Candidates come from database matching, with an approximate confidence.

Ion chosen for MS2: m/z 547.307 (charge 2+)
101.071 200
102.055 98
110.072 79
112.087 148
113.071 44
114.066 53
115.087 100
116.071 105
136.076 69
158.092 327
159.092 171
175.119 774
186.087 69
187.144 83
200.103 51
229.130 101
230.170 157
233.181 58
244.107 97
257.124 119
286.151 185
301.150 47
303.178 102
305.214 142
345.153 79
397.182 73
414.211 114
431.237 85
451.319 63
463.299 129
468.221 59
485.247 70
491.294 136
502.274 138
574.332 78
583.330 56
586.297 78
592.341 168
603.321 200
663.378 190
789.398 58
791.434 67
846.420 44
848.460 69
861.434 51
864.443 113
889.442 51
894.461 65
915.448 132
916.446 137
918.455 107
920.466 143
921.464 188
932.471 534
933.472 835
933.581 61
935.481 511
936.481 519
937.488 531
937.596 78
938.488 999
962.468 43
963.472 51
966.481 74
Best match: [+304.2071]-WTAQGAR 85%
Calculated monoisotopic mass: 1092.6001 Da
Stretches of unproven order: none
What each peak is:
m/z 101.071: immonium Q
m/z 112.087: immonium R-NH3
m/z 158.092: y1-NH3
m/z 159.092: immonium W
m/z 175.119: y1
m/z 229.130: y2-NH3
m/z 257.124: internal AQG
m/z 286.151: y3-NH3
m/z 301.150: internal TAQ
m/z 303.178: y3
m/z 305.214: cleaved tag
m/z 414.211: y4-NH3
m/z 431.237: y4
m/z 463.299: a1
m/z 485.247: y5-NH3
m/z 491.294: b1
m/z 502.274: y5
m/z 574.332: b2-H2O
m/z 586.297: y6-NH3
m/z 592.341: b2
m/z 603.321: y6
m/z 663.378: b3
m/z 791.434: b4
m/z 848.460: b5

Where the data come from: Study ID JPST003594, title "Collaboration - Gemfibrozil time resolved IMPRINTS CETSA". The sample was sourced from Homo sapiens. Sample details: strain: PC3; fraction: 12. Enzymatic digestion was performed using trypsin. Which instrument and fragmentation? Q Exactive and HCD.